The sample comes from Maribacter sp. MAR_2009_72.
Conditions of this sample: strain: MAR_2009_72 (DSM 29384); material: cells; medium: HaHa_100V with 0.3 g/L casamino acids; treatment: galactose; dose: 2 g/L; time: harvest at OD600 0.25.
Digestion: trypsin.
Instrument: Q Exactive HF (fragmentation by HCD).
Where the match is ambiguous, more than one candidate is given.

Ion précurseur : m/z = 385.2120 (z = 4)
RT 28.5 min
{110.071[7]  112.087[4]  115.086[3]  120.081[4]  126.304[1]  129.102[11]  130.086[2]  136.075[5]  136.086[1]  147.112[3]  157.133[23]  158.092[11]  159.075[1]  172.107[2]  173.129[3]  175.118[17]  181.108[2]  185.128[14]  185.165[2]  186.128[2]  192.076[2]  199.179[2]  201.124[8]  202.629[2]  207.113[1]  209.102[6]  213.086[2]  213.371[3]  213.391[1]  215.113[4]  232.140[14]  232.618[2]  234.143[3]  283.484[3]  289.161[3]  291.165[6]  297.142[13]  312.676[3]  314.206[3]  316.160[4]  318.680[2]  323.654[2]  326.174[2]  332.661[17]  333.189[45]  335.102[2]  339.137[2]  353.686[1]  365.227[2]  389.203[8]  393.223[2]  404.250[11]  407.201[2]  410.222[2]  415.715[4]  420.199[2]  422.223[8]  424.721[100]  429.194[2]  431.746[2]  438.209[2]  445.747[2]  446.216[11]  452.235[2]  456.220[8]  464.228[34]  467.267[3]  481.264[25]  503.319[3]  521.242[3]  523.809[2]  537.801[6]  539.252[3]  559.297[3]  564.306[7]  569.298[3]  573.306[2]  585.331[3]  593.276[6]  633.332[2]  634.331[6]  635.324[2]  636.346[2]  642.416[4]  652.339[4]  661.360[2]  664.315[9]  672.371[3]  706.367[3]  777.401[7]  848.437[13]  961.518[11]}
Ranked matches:
#1 ALAHSRPDIIMTGR, very strong
Modifications: none | Calculated monoisotopic mass: 1536.8195 Da | Matched intensity: 64% | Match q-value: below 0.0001 | Observed mass: 1536.819 Da | Residues the ladder does not order: A1-L2, A3-H4, S5-R6, P7-D8
Identified fragments: 175.12 is y1, 232.14 is y2, 333.19 is y3, 464.23 is y4, 232.62 is y4++, 289.16 is y5++, 573.31 is y10++, 185.13 is b2, 393.22 is b4, 318.68 is b6++, 848.44 is b8, 424.72 is b8++, 283.48 is b8+++, 961.52 is b9, 481.26 is b9++, 537.80 is b10++, 158.09 is y1-NH3, 215.11 is y2-NH3, 316.16 is y3-NH3, 446.22 is y4-H2O, 559.30 is y5-H2O, 564.31 is y10-H2O++, 415.72 is b8-H2O++, 157.13 is a2, 365.23 is a4, 159.08 is internal TG, 181.11 is internal AH-CO, 209.10 is internal AH, 213.09 is internal PD, 452.24 is internal AHSR, 456.22 is internal SRPD, 110.07 is H immonium, 112.09 is R-NH3 immonium
Probably mixed in: SNHVTLVLGSK/3 at m/z 385.56, with 147.11 is y1, 234.14 is y2, 291.17 is y3, 339.14 is b3, 404.25 is y4, 438.21 is b4, 503.32 is y5, 539.25 is b5, 652.34 is b6